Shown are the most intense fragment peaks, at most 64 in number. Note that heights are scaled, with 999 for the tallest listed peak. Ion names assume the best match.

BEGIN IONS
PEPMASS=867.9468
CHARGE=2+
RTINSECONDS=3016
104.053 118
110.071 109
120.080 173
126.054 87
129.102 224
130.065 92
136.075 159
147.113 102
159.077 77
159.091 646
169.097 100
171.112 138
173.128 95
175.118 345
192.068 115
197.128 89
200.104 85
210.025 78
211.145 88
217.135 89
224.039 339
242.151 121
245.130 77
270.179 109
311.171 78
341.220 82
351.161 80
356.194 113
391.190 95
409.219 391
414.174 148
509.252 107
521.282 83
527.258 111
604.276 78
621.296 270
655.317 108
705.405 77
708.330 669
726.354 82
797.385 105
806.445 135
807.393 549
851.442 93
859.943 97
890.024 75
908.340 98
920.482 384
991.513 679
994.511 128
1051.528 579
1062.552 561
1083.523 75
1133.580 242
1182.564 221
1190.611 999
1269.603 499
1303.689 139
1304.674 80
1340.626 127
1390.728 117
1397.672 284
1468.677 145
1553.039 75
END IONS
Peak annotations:
136.075  immonium Y
159.077  b(2)
159.091  immonium W
171.112  int. LG
175.118  y(1)
242.151  int. LGA
409.219  y(3)
414.174  b(4)-H2O
527.258  b(5)-H2O
604.276  y(5)-NH3
621.296  y(5)
655.317  b(7)-H2O
708.330  y(6)
726.354  b(8)-H2O
797.385  b(9)-H2O
807.393  y(7)
920.482  y(8)
991.513  y(9)
1062.552  y(10)
1133.580  y(11)
1190.611  y(12)
1303.689  y(13)
1390.728  y(14)
Sequences that fit:
#1 GTWSLGAAALVSPDAYR	99%
Molecular formula: C78H119N21O24
Calculated mass: 1733.8737 Da
Precursor error: +3.1 ppm
Explained intensity: 56%
Cleavages seen: 13 of 16
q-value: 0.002
Residues the ladder does not order: G1-T2, P13-D14, A15-Y16

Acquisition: Enzyme used for proteolysis: trypsin. Recorded on Q Exactive HF.